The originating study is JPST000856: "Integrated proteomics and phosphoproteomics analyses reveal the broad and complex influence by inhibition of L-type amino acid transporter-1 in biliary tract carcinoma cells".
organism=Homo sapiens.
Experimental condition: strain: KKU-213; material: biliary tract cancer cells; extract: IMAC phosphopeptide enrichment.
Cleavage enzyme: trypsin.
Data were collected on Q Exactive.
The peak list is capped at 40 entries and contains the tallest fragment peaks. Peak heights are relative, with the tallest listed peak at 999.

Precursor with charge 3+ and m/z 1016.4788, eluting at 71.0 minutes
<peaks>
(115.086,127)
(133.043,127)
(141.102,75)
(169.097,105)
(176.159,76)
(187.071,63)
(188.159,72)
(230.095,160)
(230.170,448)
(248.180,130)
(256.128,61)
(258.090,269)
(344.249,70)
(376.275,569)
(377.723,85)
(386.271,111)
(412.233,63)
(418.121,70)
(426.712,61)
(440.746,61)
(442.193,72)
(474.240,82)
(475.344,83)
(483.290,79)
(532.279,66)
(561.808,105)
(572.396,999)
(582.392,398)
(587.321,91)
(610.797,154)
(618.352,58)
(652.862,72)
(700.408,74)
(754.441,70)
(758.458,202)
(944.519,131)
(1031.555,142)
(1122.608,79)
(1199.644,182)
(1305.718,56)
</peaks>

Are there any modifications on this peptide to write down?
Yes, the peptide is modified: a TMT 6/10/11-plex tag on the N-terminus, phosphorylation on T3, phosphorylation on S6, carbamidomethylation on C11, carbamidomethylation on C13 and a TMT 6/10/11-plex tag on K23.

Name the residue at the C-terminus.
Residue: lysine (K).

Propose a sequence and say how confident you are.
[TMT6plex]-RLT[Phospho]GDS[Phospho]GIELC[Carbamidomethyl]PC[Carbamidomethyl]PASGEGEPVK[TMT6plex]
Match confidence: fairly confident

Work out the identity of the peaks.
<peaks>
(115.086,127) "?"
(133.043,127) "C(cam) immonium"
(141.102,75) "internal-PA-CO"
(169.097,105) "internal-PA"
(176.159,76) "?"
(187.071,63) "internal-GE"
(188.159,72) "?"
(230.095,160) "internal-C[Carbamidomethyl]P-CO"
(230.170,448) "whole tag"
(248.180,130) "?"
(256.128,61) "internal-PAS"
(258.090,269) "internal-C[Carbamidomethyl]P"
(344.249,70) "?"
(376.275,569) "y1"
(377.723,85) "b5-H3PO4++"
(386.271,111) "b1"
(412.233,63) "?"
(418.121,70) "internal-C[Carbamidomethyl]PC[Carbamidomethyl]"
(426.712,61) "b5++"
(440.746,61) "?"
(442.193,72) "internal-PASGE"
(474.240,82) "?"
(475.344,83) "y2"
(483.290,79) "?"
(532.279,66) "?"
(561.808,105) "?"
(572.396,999) "y3"
(582.392,398) "b3-H3PO4"
(587.321,91) "?"
(610.797,154) "b9-H3PO4++"
(618.352,58) "?"
(652.862,72) "?"
(700.408,74) "?"
(754.441,70) "b5-H3PO4"
(758.458,202) "y5"
(944.519,131) "y7"
(1031.555,142) "y8"
(1122.608,79) "?"
(1199.644,182) "y10"
(1305.718,56) "?"
</peaks>

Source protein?
WW domain-binding protein 1 (WBP1, Q96G27), residues 207 to 229.